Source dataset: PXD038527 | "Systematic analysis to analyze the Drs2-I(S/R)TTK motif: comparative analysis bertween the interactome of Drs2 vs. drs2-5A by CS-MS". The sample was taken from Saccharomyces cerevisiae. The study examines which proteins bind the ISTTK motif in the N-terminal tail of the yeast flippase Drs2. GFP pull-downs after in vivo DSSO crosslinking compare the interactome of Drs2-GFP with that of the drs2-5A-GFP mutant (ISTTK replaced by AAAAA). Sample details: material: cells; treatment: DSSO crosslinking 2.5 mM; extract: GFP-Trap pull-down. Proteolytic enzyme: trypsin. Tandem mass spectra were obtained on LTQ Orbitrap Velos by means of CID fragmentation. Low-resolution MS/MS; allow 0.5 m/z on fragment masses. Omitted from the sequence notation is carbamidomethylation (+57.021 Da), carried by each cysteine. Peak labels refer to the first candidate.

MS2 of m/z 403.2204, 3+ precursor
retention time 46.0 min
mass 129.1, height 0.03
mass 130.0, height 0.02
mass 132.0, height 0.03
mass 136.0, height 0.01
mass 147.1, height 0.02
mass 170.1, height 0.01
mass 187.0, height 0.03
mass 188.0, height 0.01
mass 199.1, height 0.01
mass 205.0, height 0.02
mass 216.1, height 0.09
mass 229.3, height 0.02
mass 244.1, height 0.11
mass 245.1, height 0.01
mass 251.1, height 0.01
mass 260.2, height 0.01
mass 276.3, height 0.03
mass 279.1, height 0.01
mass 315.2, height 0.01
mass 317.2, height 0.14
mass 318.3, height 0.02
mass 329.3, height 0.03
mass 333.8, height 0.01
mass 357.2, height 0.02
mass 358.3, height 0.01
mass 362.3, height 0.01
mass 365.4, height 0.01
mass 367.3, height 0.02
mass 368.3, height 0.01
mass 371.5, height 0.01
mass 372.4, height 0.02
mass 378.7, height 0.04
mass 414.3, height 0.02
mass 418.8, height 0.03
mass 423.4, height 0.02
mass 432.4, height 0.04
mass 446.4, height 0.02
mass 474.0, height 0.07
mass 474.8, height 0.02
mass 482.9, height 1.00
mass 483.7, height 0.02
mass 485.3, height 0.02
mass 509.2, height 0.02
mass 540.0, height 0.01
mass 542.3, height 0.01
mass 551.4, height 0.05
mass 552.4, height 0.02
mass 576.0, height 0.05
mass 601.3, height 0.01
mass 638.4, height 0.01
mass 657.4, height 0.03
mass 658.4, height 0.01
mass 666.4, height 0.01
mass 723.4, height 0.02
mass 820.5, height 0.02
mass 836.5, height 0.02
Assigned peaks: 147.1 (y1 +K), 317.2 (y3 +GI), 551.4 (y5 +YA), 276.3 (y5(2+)), 723.4 (y7 +GD), 418.8 (y8(2+) +I), 482.9 (y9(2+) +K), 576.0 (y10(2+) +W), 244.1 (b2 +GW), 657.4 (b6), 329.3 (b6(2+)), 446.4 (b8(2+) +YA), 129.1 (y1-H2O), 216.1 (a2), 552.4 (y5 M+1), 658.4 (b6 M+1)
Possible identities:
1. GWKIGDYAGIK, 99%
Chemical formula: C57H86N14O15 | Precursor mass error: -0.3 ppm | Bond coverage: 7 of 10 | Order taken from the database: G5-D6, Y7-A8, G9-I10